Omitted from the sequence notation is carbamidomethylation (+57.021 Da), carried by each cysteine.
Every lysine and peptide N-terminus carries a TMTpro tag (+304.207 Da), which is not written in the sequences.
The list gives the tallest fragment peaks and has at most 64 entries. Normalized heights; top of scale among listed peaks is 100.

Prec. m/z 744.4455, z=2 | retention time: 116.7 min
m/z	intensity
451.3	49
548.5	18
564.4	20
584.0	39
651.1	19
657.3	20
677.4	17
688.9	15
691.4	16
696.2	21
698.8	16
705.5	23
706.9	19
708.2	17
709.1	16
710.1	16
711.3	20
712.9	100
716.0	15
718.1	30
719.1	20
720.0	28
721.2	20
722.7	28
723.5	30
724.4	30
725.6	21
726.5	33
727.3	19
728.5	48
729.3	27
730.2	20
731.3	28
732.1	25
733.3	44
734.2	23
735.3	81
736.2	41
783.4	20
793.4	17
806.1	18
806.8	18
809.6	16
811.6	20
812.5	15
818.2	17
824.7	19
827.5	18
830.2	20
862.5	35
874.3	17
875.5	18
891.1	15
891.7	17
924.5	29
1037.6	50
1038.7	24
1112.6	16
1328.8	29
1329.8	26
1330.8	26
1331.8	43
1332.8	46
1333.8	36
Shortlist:
* EFETLIK	very low, 30%
* ACQFLIK	very low, 30%
Observed mass: 1486.876 Da
Explained peaks (best match): 735.3 is precursor-H2O(2+) | 1037.6 is b6 | 451.3 is y1 | 924.5 is b5 | 1038.7 is b6 isotope | 811.6 is b4 | 564.4 is y2 | 793.4 is b4-H2O | 677.4 is y3

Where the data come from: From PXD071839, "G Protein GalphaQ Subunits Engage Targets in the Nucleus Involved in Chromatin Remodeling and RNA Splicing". Sample: Homo sapiens. Sample conditions: strain: HEK293A; material: cells; extract: streptavidin pulldown of biotinylated proteins; multiplexed conditions: Galphaq(Q209L)-TurboID, Galphaq(wild type)-TurboID, TurboID-CaaX control. Digest: trypsin. Instrument: Orbitrap Fusion, CID. Fragment tolerance: 0.5 m/z.